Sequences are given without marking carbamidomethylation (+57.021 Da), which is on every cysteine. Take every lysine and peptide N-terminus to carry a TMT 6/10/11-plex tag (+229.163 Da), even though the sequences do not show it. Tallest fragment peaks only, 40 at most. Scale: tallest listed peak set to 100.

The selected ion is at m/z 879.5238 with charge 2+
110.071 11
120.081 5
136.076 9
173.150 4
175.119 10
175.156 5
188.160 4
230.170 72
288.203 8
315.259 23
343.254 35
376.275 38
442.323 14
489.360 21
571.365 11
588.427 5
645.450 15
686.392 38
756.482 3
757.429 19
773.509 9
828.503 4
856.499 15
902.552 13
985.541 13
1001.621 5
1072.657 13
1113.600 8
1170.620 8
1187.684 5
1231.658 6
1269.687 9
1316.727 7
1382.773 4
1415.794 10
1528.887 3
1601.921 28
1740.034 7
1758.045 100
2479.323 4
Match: IVEDAVEQGVLK [high, 99%]
Chemical formula: C73[13C]8H138N16[15N]2O24 | Calculated mass: 1757.0340 Da | Share of listed intensity explained: 83% | Bonds covered: 11 of 11 | From protein: D-glutamate cyclase, mitochondrial (DGLUCY, Q7Z3D6) | Organism: Homo sapiens | Neutral mass: 1757.033 Da | Stretches of unproven order: none
Matched peaks:
whole tag: 230.170
a(1): 315.259
b(1): 343.254
y(1): 376.275
b(2): 442.323
y(2): 489.360
b(3): 571.365
y(3): 588.427
y(4): 645.450
b(4): 686.392
y(5)-NH3: 756.482
b(5): 757.429
y(5): 773.509
a(6): 828.503
b(6): 856.499
y(6): 902.552
b(7): 985.541
y(7): 1001.621
y(8): 1072.657
b(8): 1113.600
b(9): 1170.620
y(9): 1187.684
b(10): 1269.687
y(10): 1316.727
b(11): 1382.773
y(11): 1415.794
parent: 1758.045

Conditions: Organism: Homo sapiens. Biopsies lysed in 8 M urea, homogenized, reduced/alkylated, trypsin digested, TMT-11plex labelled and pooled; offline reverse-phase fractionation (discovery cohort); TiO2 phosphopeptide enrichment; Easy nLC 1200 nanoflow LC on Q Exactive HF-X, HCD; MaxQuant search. Digestion of the proteins employed trypsin. Spectra were acquired on Q Exactive HF-X. Fragment peaks have been charge-reduced to 1+ wherever their charge could be determined.